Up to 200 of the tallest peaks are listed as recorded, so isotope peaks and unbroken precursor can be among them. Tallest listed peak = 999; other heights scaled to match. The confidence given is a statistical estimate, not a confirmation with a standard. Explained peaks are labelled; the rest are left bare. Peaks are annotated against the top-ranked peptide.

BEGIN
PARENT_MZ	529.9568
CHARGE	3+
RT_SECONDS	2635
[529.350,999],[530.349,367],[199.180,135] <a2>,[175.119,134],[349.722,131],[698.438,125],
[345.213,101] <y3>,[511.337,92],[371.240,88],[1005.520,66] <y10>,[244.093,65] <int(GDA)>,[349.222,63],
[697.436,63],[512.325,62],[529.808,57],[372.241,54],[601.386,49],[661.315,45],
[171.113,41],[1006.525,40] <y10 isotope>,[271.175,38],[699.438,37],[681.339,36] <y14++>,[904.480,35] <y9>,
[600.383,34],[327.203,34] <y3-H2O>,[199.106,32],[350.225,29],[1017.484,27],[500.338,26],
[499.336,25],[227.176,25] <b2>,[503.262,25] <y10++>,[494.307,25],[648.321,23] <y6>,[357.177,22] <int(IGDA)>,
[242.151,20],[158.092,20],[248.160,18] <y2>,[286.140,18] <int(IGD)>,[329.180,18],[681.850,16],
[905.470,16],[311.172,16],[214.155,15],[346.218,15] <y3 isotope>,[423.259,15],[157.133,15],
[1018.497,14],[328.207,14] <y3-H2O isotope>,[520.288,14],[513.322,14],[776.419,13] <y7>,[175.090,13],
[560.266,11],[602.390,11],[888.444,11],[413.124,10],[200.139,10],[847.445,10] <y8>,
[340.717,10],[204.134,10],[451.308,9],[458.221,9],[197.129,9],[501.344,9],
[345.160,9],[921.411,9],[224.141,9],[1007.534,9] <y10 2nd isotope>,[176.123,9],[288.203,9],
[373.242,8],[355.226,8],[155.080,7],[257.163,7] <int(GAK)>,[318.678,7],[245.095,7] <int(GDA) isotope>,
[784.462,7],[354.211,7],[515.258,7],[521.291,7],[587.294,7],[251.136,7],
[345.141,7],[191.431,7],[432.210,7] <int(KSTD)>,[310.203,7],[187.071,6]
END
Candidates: {"IIGDAITGAKSTDPTK": "99%"}
Formula: C68H118N18O25
Calculated monoisotopic mass: 1586.8516 Da
Precursor mass error: -1.9 ppm
Explained intensity: 19%
Cleavages seen: 8 of 15
From protein: Leucine/isoleucine/valine transporter subunit, periplasmic-binding component of ABC superfamily (livK1, Q1LKG9)
Location: 315-330
Taxon: Cupriavidus metallidurans

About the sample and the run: The origin of the sample is Cupriavidus metallidurans CH34. Sample conditions: medium: Tris-buffered mineral salt medium with sodium gluconate. Cleaved with trypsin. Data were collected with HCD fragmentation on Orbitrap Exploris 480.